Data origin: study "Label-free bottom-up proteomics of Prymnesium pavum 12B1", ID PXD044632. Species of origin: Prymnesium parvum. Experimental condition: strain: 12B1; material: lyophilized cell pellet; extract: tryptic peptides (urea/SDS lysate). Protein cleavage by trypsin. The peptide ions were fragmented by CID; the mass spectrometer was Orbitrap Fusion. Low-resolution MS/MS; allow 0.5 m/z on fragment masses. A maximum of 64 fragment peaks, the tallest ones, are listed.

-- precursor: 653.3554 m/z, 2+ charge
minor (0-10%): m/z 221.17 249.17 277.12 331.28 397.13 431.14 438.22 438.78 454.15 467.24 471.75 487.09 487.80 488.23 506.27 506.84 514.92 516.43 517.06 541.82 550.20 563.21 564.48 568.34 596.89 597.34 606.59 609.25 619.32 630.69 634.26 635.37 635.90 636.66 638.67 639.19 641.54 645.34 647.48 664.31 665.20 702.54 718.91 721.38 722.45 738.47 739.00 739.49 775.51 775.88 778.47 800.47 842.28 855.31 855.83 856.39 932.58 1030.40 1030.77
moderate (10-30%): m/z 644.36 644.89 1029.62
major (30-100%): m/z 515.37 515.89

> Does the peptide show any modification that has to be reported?
No, none.

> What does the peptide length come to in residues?
11 amino acid residues.

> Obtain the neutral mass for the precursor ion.
Applying (m/z − 1.00728) × 2 yields 1304.696 Da.

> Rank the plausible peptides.
IYPGHGIFFVR
Assignment confidence: 0.99

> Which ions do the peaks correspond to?
249.17 (a2); 277.12 (b2); 438.22 (y7^2+); 515.37 (y9^2+); 596.89 (y10^2+); 644.36 (prec-18^2+); 1029.62 (y9)

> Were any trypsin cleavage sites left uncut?
None present.

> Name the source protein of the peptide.
Large ribosomal subunit protein eL24-related N-terminal domain-containing protein (AB1Y20_002716, A0AB34JCK1), residues 15 to 25.

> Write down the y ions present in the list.
y7, y9 and y10.